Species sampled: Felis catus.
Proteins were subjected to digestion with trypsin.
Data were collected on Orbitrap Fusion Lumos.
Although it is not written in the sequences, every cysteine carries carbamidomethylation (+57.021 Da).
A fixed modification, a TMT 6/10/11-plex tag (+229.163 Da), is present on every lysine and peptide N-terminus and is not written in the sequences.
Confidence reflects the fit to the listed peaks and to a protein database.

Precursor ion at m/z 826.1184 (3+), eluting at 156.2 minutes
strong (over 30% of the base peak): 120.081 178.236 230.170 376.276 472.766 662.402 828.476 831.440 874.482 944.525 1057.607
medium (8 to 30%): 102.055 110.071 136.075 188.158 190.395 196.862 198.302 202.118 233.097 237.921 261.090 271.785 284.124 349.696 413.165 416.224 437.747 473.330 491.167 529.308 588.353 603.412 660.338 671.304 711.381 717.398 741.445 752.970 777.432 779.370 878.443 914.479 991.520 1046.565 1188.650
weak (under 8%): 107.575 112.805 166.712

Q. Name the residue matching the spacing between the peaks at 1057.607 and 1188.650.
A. A gap of 131.043 fits methionine (M), residue mass 131.040.

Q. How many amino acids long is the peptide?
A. The peptide has 19 residues.

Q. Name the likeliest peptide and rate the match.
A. GTSLENLIMEITAPDSQAK, 0.99

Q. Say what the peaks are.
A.
* 376.276 = y1 +K
* 662.402 = y4 +SQA
* 777.432 = y5 +D
* 874.482 = y6 +P
* 437.747 = y6++
* 1046.565 = y8 +TA
* 588.353 = b4
* 717.398 = b5 +E
* 831.440 = b6 +N
* 944.525 = b7 +L
* 1057.607 = b8 +I
* 1188.650 = b9 +M
* 233.097 = int ME-CO
* 261.090 = int ME
* 284.124 = int APD
* 102.055 = immonium E
* 230.170 = cleaved tag

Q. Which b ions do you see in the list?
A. b4, b5, b6, b7, b8 and b9.